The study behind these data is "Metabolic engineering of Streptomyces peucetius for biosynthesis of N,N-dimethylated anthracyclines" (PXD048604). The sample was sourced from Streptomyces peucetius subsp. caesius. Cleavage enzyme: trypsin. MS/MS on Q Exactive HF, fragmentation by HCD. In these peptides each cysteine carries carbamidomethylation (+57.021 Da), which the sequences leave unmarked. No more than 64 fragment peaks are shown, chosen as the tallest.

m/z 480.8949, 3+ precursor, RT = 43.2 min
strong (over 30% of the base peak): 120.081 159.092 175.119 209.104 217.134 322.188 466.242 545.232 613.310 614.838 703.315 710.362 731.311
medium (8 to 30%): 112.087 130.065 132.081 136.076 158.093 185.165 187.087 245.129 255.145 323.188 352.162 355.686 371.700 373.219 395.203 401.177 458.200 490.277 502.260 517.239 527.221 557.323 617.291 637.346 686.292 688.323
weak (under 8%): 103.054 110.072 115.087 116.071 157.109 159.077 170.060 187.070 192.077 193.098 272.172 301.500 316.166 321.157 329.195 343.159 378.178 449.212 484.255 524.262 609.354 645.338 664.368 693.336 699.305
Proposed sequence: REDGSWPFAGYR
Match confidence: 99%
Other possibilities: none
Modified residues: none; Elemental formula: C65H89N19O19; Monoisotopic mass: 1439.6582 Da; Mass error: +3.2 ppm; Bonds covered: 8 of 11; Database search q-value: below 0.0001; Organism: Streptomyces peucetius
Peak labels: 175.12 = y1+, 395.20 = y3+, 466.24 = y4+, 613.31 = y5+, 710.36 = y6+, 355.69 = y6++, 401.18 = b3+, 458.20 = b4+, 545.23 = b5+, 731.31 = b6+, 157.11 = y1-H2O+, 158.09 = y1-NH3+, 321.16 = y2-NH3+, 378.18 = y3-NH3+, 449.21 = y4-NH3+, 693.34 = y6-NH3+, 527.22 = b5-H2O+, 517.24 = a5+, 703.32 = a6+, 217.13 = PF-CO internal, 245.13 = PF internal, 316.17 = PFA internal, 112.09 = R-NH3 immonium, 120.08 = F immonium, 136.08 = Y immonium, 159.09 = W immonium